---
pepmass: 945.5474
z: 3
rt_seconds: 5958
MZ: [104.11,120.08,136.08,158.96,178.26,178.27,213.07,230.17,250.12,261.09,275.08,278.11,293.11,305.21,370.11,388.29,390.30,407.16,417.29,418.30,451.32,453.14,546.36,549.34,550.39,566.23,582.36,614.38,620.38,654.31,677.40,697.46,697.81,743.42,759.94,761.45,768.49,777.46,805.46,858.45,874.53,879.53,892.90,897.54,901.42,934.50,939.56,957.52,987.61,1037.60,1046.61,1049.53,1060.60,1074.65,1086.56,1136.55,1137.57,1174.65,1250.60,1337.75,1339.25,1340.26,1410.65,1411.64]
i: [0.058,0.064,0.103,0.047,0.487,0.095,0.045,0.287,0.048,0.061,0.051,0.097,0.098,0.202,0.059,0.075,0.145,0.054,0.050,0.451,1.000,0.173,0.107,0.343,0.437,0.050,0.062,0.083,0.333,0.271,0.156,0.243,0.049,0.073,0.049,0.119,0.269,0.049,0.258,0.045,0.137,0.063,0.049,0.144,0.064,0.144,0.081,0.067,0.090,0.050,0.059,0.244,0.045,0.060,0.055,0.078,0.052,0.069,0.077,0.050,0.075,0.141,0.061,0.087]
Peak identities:
y1	451.32
y2	614.38
y3	743.42
y4	858.45
y5	957.52
y6	1086.56
y7++	759.94
y12++	1037.60
b1	418.30
b2	546.36
b4	761.45
b5	874.53
b6	987.61
b7	1074.65
b11++	939.56
b13++	1046.61
a1	390.30
immonium Y	136.08
cleaved tag	305.21
Candidate peptides:
- (tmtpro)-LQSQLLSIEK(tmtpro)EVDEYK(tmtpro) - secure
Modified residues: a TMTpro tag on the N-terminus, a TMTpro tag on K10 and a TMTpro tag on K16 | Formula: C109[13C]21H215N23[15N]6O39 | Mass error: -1.9 ppm | Backbone bonds with an ion: 13 of 15 | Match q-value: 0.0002 | Protein match: Dynamin-1 (Dnm1, P39053) | Protein positions: 300-315 | Protein's organism: Mus musculus | Order not shown by the fragments: S3-Q4, I8-E9

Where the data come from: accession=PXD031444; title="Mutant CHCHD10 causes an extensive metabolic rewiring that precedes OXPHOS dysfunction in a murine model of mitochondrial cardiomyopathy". The sample material stems from Mus musculus. Protein cleavage by trypsin. The mass spectrometer used was Orbitrap Fusion Lumos, with HCD as the fragmentation method.